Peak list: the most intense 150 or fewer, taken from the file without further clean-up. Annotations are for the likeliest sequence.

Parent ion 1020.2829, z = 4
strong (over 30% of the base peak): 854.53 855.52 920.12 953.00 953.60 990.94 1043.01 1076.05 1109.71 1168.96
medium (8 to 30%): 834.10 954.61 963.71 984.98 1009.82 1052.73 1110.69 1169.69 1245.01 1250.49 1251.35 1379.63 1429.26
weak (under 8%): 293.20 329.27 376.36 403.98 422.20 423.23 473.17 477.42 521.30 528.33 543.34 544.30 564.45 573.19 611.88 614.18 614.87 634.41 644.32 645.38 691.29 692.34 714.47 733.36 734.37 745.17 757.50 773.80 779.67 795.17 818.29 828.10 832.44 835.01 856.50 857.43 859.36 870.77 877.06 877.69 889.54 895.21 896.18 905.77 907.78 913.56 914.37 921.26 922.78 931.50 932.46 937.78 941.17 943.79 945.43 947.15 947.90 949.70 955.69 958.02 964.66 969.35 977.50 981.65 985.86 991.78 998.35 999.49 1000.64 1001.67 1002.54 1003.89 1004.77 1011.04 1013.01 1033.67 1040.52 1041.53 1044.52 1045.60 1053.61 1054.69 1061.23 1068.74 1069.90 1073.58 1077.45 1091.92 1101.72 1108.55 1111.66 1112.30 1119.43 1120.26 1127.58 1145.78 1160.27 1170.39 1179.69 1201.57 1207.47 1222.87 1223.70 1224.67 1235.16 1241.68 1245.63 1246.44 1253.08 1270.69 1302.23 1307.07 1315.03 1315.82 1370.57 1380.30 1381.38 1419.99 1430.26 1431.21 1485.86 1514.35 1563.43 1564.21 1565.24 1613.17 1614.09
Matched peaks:
* 1168.96 = b19 2+
* 854.53 = y8
* 953.60 = y9
* 1109.71 = y11
* 855.52 = y8 M+1
* 1250.49 = b20 2+
* 1110.69 = y11 M+1
* 954.61 = y9 M+1
* 963.71 = b15 2+
* 1379.63 = b22 2+
* 1052.73 = y10
* 1245.63 = y23 2+
* 1053.61 = y10 M+1
* 1044.52 = b7
* 1222.87 = y12
* 1223.70 = y12 M+1
* 1045.60 = b7 M+1
* 1563.43 = b26 2+
* 832.44 = b5
* 543.34 = y5
* 544.30 = y5 M+1
Plausible peptides:
1) [TMT6plex]-TGEEWLVTVQDTEAHVPDVYEEVLGVVPITTLGPR (confidence 99%)
Molecular formula: C181[13C]4H290N43[15N]O59
Monoisotopic mass: 4077.1149 Da
Mass error: -3.0 ppm
Intensity explained: 41%
Backbone bonds with an ion: 13 of 34
Source protein: Major vault protein (Mvp, Q62667)
Residues whose order the peaks leave open: T1-W5, L6-V7, T8-T12, E13-H15, V16-V19, P28-T30, T31-R35

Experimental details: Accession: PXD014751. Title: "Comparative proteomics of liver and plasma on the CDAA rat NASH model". The sample originates from Rattus norvegicus. Cleavage enzyme: trypsin. The fragmentation method was CID, and the measurements were made on Orbitrap Fusion Lumos. Fragment m/z values are accurate only to about 0.5.